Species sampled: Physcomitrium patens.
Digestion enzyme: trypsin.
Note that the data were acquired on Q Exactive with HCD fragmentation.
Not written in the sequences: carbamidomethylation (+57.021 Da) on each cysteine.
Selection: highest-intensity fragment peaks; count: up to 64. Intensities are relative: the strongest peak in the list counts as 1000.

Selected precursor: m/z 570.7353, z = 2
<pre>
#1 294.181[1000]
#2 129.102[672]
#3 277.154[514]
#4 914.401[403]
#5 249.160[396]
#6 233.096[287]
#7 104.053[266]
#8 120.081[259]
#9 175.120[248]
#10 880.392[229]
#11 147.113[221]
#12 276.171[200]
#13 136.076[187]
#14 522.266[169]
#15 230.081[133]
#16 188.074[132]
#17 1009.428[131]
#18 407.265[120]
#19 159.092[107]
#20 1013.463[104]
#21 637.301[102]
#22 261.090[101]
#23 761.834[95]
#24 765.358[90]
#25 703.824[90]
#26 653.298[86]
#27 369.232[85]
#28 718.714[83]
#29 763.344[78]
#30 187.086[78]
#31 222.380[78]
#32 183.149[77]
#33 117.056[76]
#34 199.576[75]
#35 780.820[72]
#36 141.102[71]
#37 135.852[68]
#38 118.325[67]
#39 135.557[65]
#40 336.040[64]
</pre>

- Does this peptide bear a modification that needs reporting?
  Negative.

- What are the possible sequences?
  MEDQDAFER
Confidence: 99%
Other candidates: -

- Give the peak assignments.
  - 175.120: y1
- 522.266: y4
- 637.301: y5
- 765.358: y6
- 880.392: y7
- 1009.428: y8
- 261.090: b2
- 233.096: a2
- 104.053: imm. M
- 120.081: imm. F

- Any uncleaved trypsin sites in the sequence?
  The peptide contains none.

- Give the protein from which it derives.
  PCI domain-containing protein (LOC112294792, A9SDG8), residues 75 to 83 (not unique: other genes encoding it, 1).